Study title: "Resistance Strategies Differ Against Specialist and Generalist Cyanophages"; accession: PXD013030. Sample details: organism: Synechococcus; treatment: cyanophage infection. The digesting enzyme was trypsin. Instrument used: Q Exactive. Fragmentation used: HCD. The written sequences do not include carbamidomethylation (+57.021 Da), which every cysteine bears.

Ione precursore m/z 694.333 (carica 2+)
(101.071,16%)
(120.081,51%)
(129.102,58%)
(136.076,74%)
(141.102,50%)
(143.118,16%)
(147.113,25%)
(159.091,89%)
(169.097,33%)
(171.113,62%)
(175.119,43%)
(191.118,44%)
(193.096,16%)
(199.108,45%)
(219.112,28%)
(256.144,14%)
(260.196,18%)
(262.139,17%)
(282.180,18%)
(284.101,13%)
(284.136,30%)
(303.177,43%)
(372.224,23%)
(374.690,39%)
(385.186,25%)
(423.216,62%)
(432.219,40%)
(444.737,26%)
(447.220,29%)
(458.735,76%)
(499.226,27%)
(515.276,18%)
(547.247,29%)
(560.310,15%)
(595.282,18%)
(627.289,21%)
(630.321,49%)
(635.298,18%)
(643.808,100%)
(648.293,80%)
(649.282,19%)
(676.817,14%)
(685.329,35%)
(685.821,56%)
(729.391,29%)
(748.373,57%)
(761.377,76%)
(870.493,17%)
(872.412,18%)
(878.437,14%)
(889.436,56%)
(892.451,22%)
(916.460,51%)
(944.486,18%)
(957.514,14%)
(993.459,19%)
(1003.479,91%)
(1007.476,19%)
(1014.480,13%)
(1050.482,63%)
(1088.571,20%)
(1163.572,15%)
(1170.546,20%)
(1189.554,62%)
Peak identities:
| m/z | ion |
|---|---|
| 175.119 | y1+ |
| 303.177 | y2+ |
| 432.219 | y3+ |
| 547.247 | y4+ |
| 648.293 | y5+ |
| 761.377 | y6+ |
| 889.436 | y7+ |
| 1003.479 | y8+ |
| 1189.554 | y9+ |
| 595.282 | y9++ |
| 643.808 | y10++ |
| 199.108 | b2+ |
| 385.186 | b3+ |
| 499.226 | b4+ |
| 627.289 | b5+ |
| 872.412 | y7-NH3+ |
| 635.298 | y10-NH3++ |
| 171.113 | a2+ |
| 685.329 | precursor-H2O++ |
| 685.821 | precursor-NH3++ |
| 256.144 | int PW-CO |
| 284.136 | int PW |
| 101.071 | imm(Q) |
| 159.091 | imm(W) |
Likeliest peptide: TPWNQLTDEQR
How sure: 99%
Lower-ranked matches: none close
Monoisotopic mass: 1386.6528 Da | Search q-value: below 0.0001 | Observed mass: 1386.651 Da | Order not shown by the fragments: none